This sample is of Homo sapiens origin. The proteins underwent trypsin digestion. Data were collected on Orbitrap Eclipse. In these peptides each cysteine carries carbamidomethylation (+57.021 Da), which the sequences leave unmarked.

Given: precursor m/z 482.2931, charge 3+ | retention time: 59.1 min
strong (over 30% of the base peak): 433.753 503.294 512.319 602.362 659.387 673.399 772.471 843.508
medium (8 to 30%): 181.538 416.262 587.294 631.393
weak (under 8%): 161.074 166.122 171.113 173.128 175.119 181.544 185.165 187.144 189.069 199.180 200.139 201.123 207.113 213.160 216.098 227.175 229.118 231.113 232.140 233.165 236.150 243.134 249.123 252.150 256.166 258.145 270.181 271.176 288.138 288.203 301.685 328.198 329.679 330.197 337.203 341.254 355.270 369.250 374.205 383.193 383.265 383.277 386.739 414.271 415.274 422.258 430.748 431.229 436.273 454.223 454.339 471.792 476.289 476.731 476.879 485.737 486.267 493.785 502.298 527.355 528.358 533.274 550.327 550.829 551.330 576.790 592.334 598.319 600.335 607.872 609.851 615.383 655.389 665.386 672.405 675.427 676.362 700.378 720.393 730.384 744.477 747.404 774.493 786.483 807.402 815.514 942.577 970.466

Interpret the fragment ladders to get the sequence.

A precursor at m/z 482.2931 with charge 3+ means a neutral mass of 1443.857 Da.

The y ions, taken from the C-terminus, build up from water plus a proton (19.018):
y1 175.119: +156.101 = R
y2 288.203: +113.084 = L/I
y3 416.262: +128.059 = Q
y4 503.294: +87.032 = S
y5 602.362: +99.068 = V
y6 673.399: +71.037 = A
y7 786.483: +113.084 = L/I
Beyond the last y ion, up to the whole peptide (MH+): 658.38 = an unassigned stretch

b ladder as read from the N-terminus, with a proton (1.007) as the base:
b? 383.277: +382.270 = an unassigned stretch
b? 512.319: +129.042 = E
b? 659.387: +147.068 = F
b? 772.471: +113.084 = L/I
b? 843.508: +71.037 = A
b? 942.577: +99.069 = V

Reading, N- to C-terminus: (382.270 Da)EFLAVSQLR (unresolved stretches are given as masses). I and L are not distinguished.

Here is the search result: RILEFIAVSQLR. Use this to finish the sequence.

Gap 382.270 -> RIL (382.269)
Peptide mass: 1443.856 Da (calculated).

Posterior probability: 0.99
Fragment annotation:
171.113 → int AV
175.119 → y1
199.180 → int IL-CO
216.098 → int SQ
227.175 → int IL
243.134 → int LE
252.150 → y4(2+)
258.145 → int AVS
271.176 → y2-NH3
288.203 → y2
301.685 → y5(2+)
328.198 → y6-H2O(2+)
330.197 → b5(2+)
337.203 → y6(2+)
383.277 → b3
386.739 → b6(2+)
416.262 → y3
422.258 → b7(2+)
471.792 → b8(2+)
476.289 → parent-H2O(3+)
486.267 → y4-NH3
503.294 → y4
512.319 → b4
602.362 → y5
631.393 → a5
655.389 → y6-H2O
659.387 → b5
673.399 → y6
744.477 → a6
772.471 → b6
786.483 → y7
815.514 → a7
843.508 → b7
942.577 → b8